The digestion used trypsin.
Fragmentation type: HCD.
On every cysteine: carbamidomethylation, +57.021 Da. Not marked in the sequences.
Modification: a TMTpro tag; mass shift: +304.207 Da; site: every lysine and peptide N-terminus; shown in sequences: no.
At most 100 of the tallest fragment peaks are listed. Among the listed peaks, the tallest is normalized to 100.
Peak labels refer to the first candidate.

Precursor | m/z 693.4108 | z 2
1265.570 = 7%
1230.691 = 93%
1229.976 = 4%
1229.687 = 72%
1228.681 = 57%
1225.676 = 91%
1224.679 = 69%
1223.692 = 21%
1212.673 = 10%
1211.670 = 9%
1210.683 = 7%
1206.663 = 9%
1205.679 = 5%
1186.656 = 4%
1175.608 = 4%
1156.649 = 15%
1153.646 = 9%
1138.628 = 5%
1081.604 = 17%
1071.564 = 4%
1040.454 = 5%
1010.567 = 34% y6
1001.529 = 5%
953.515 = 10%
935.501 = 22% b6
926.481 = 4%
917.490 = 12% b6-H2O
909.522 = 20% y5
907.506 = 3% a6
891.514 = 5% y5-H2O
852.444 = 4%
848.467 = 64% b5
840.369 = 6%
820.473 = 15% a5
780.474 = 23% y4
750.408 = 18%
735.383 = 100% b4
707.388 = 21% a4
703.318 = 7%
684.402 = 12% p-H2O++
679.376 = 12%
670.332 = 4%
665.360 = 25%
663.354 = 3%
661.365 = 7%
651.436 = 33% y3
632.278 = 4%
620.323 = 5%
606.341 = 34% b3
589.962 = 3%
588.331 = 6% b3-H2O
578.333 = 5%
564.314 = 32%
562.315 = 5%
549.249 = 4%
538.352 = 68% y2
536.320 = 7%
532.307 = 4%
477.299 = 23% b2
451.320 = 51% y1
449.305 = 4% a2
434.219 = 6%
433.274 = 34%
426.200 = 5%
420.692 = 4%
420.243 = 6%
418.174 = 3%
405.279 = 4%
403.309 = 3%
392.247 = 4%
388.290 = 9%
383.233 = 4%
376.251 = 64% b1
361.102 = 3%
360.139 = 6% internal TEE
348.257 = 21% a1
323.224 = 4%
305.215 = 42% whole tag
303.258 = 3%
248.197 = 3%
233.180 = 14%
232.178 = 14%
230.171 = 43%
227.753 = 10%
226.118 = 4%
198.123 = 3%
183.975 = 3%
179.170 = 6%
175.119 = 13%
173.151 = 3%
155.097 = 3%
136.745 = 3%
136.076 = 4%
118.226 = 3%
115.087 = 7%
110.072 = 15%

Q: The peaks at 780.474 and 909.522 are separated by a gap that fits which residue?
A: The gap is 129.048, which matches glutamate (E), residue mass 129.043.

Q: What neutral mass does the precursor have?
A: The expression (m/z − 1.00728) × 2 evaluates to 1384.807 Da.

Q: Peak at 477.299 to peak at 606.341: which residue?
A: The gap equals 129.042 and corresponds to glutamate (E), which has a residue mass of 129.043.

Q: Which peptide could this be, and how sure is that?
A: ATEEISK
Certainty: 99%

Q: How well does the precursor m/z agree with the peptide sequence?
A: Error +0.8 ppm vs. calculated m/z 693.4102.

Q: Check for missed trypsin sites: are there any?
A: Zero missed sites.

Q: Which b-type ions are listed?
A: b1, b2, b3, b4, b5 and b6.

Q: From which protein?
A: ATPase family AAA domain-containing protein 3B (ATAD3B, Q5T9A4), residues 421 to 427.